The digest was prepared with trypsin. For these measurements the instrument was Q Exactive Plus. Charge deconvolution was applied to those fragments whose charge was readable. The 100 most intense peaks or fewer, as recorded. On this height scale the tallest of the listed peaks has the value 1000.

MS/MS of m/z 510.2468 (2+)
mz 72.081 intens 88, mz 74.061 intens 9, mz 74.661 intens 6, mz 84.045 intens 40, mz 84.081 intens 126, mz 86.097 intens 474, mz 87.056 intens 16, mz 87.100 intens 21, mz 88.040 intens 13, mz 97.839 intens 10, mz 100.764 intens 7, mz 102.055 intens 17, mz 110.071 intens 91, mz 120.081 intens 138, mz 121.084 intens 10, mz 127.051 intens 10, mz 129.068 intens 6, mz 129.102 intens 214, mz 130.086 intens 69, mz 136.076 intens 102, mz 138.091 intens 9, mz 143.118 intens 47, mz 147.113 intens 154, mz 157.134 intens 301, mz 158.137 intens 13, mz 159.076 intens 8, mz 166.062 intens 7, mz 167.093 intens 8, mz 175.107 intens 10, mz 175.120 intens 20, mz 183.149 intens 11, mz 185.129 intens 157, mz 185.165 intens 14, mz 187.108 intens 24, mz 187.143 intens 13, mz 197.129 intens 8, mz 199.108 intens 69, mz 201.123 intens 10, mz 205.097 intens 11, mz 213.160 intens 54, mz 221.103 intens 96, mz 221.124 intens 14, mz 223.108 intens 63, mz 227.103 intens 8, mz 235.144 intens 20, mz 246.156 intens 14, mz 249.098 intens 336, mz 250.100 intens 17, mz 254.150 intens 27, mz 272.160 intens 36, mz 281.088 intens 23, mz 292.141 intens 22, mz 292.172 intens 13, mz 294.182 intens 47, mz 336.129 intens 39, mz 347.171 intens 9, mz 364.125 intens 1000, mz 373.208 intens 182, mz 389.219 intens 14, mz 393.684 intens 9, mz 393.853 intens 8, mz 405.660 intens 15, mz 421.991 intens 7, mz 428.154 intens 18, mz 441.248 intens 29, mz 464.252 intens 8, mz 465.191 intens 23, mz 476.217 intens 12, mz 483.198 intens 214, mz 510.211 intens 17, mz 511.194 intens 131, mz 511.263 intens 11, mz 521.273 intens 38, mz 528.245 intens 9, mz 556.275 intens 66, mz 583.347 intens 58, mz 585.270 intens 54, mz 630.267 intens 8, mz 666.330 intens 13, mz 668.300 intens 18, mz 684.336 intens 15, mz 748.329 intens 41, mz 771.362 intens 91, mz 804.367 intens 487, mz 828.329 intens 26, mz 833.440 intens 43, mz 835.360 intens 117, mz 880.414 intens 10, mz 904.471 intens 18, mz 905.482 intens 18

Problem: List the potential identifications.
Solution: ALSYGFM[Oxidation]SK 99%

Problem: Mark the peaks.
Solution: 84.081 [immonium K-NH3] | 86.097 [immonium L/I] | 87.100 [immonium L/I isotope] | 120.081 [immonium F] | 121.084 [immonium F isotope] | 129.102 [y1-H2O] | 130.086 [y1-NH3] | 136.076 [immonium Y] | 147.113 [y1] | 157.134 [a2] | 158.137 [a2 isotope] | 185.129 [b2] | 254.150 [b3-H2O] | 272.160 [b3] | 464.252 [y4-CH4SO] | 521.273 [y5-CH4SO] | 528.245 [y4] | 585.270 [y5] | 684.336 [y6-CH4SO] | 748.329 [y6] | 771.362 [y7-CH4SO] | 835.360 [y7]

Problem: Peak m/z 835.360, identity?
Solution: m/z 835.360 corresponds to y7, i.e. the last 7 residues (SYGFMSK), charge 1+.